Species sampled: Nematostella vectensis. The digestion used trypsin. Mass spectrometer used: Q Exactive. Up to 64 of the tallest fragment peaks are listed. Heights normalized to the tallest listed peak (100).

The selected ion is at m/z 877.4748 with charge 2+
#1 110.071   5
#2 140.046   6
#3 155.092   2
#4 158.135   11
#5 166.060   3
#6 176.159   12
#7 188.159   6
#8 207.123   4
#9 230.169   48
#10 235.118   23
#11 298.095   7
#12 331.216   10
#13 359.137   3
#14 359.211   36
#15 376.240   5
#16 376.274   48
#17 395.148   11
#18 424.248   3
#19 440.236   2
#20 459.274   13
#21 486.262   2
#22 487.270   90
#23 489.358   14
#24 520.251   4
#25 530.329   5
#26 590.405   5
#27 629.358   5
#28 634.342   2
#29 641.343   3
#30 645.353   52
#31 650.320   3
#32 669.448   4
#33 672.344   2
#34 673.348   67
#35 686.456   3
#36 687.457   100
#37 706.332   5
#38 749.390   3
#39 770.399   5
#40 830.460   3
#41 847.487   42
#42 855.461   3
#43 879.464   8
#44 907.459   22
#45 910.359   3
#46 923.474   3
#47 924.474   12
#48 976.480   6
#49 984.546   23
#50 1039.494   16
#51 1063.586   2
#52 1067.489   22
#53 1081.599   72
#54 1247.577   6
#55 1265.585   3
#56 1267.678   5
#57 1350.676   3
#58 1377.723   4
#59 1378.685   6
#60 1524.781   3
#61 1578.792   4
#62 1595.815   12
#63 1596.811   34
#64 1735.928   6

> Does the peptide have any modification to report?
Yes, record a TMT 6/10/11-plex tag on the N-terminus, carbamidomethylation on C6 and a TMT 6/10/11-plex tag on K10.

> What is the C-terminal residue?
Lysine [K].

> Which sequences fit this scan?
(+229.16)-EQWPHC(+57.02)PTIK(+229.16) (99%)

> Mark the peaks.
y(1)+ at 376.274, y(2)+ at 489.358, y(3)+ at 590.405, y(4)+ at 687.457, y(5)+ at 847.487, y(5)++ at 424.248, y(6)+ at 984.546, y(7)+ at 1081.599, y(8)+ at 1267.678, y(8)++ at 634.342, b(1)+ at 359.211, b(2)+ at 487.270, b(3)+ at 673.348, b(4)+ at 770.399, b(5)+ at 907.459, b(6)+ at 1067.489, b(8)+ at 1265.585, y(4)-H2O+ at 669.448, y(5)-NH3+ at 830.460, y(7)-H2O+ at 1063.586, y(9)-H2O+ at 1377.723, b(8)-H2O+ at 1247.577, a(1)+ at 331.216, a(2)+ at 459.274, a(3)+ at 645.353, a(5)+ at 879.464, a(6)+ at 1039.494, internal-PH-CO at 207.123, internal-PH at 235.118, internal-HC(+57.02) at 298.095, internal-C(+57.02)PT at 359.137, internal-PHC(+57.02) at 395.148, internal-PHC(+57.02)PTI at 706.332, H immonium at 110.071, intact tag at 230.169

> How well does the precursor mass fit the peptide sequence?
Against the calculated m/z of 877.4766, the error is -2.1 ppm.

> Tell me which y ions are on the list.
y1, y2, y3, y4, y5, y6, y7 and y8.